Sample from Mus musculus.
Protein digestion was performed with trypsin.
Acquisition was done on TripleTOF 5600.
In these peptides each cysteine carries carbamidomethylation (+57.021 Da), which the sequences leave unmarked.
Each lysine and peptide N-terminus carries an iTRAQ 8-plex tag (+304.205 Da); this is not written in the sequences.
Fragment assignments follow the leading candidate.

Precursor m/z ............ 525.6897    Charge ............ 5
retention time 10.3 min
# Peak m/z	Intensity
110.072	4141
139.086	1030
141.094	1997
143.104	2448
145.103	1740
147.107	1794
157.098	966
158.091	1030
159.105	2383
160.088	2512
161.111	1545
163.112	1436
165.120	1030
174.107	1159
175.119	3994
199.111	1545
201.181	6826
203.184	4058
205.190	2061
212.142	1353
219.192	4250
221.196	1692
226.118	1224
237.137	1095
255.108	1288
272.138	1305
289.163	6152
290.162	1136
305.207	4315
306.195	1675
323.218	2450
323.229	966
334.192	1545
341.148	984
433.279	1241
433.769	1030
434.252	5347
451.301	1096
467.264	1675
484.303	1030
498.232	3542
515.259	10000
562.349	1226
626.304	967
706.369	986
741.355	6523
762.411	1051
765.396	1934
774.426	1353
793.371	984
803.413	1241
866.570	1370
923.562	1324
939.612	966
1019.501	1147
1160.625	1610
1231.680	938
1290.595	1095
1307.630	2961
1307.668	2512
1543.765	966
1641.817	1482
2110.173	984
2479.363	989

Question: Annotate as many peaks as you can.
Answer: [(158.09, "y1-17"), (175.12, "y1"), (272.14, "y2-17"), (289.16, "y2"), (341.15, "int PEN"), (434.25, "b1"), (484.30, "b3(2+)"), (498.23, "y4-17"), (515.26, "y4"), (741.36, "y6"), (866.57, "b2"), (939.61, "a3"), (1290.60, "y11-17"), (1307.63, "y11"), (1543.77, "y13-17"), (2110.17, "b13")]

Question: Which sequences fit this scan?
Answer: EKTPPRPQGQRPEPENR
Confidence: high, 90%